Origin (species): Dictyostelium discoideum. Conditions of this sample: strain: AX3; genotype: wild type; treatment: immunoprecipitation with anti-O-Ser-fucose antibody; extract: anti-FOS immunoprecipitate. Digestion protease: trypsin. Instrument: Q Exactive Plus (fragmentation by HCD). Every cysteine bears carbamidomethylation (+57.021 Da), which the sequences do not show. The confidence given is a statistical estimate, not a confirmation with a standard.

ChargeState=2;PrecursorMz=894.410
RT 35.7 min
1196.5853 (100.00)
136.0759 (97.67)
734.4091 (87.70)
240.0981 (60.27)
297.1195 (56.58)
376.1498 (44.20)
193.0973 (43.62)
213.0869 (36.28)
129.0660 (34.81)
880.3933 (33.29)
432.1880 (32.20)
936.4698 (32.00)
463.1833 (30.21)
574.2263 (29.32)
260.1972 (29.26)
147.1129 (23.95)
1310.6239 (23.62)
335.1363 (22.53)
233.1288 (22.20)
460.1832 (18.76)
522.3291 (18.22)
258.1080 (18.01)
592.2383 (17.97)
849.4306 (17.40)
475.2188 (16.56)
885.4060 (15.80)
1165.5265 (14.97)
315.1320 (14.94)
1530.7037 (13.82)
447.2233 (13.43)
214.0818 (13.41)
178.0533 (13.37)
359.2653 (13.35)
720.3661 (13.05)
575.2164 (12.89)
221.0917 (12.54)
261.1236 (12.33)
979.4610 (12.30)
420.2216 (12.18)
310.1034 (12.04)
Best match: EQGYNPYSDPDYVLK (almost certain, 99%)
Share of listed intensity explained: 85%
Backbone bonds with an ion: 11 of 14
From protein: Calcium-binding protein G (cbpG, Q54QT8)
Residues: 123-137
Precursor neutral mass: 1786.805 Da
Residues the ladder does not order: E1-Q2, P6-Y7, P10-D11
Peak annotations:
| m/z | ion |
|---|---|
| 136.0759 | imm. Y |
| 147.1129 | y1 |
| 193.0973 | internal GY-CO |
| 213.0869 | internal DP |
| 221.0917 | internal GY |
| 233.1288 | internal PY-CO |
| 240.0981 | b2-H2O |
| 258.1080 | b2 |
| 260.1972 | y2 |
| 261.1236 | internal PY |
| 297.1195 | b3-H2O |
| 315.1320 | b3 |
| 335.1363 | internal GYN |
| 359.2653 | y3 |
| 376.1498 | internal PDY |
| 432.1880 | internal GYNP |
| 460.1832 | b4-H2O |
| 463.1833 | internal PYSD |
| 475.2188 | internal PDYV |
| 522.3291 | y4 |
| 574.2263 | b5-H2O |
| 575.2164 | b5-NH3 |
| 592.2383 | b5 |
| 734.4091 | y6 |
| 849.4306 | y7 |
| 885.4060 | parent-H2O^2 |
| 936.4698 | y8 |
| 1196.5853 | y10 |
| 1310.6239 | y11 |
| 1530.7037 | y13 |
Probable second peptide in the scan: AGYRDGFGASGSCEVDAVCATQSGTR [z=3] - b2 129.0660, y4 420.2216, y7 720.3661, y8 880.3933, y9 979.4610, y11 1165.5265